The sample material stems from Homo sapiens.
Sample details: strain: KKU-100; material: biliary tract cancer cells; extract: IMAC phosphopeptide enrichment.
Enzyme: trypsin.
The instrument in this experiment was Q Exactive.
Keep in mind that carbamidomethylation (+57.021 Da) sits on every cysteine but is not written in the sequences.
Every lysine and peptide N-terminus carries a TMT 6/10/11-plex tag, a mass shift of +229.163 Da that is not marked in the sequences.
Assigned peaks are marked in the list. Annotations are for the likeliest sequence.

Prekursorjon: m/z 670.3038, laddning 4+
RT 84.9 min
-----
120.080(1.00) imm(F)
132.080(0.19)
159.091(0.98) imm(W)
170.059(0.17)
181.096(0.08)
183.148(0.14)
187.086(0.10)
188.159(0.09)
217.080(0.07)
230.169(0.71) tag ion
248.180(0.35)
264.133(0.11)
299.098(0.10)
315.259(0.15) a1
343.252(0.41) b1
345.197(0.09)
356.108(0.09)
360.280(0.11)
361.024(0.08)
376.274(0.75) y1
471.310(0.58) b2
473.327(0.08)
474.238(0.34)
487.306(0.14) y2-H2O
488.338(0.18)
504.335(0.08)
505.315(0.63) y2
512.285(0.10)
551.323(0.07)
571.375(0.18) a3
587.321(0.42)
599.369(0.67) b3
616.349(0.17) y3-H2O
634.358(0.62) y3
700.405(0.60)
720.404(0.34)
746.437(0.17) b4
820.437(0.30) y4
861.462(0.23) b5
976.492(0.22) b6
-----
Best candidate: IQQFDDGGS(ph)DEEDIWEEK (0.99)
Mods: phosphorylation on S9; Error: +0.8 ppm; Share of listed intensity explained: 66%; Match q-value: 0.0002; Order not fixed by the main ion series: G7-I14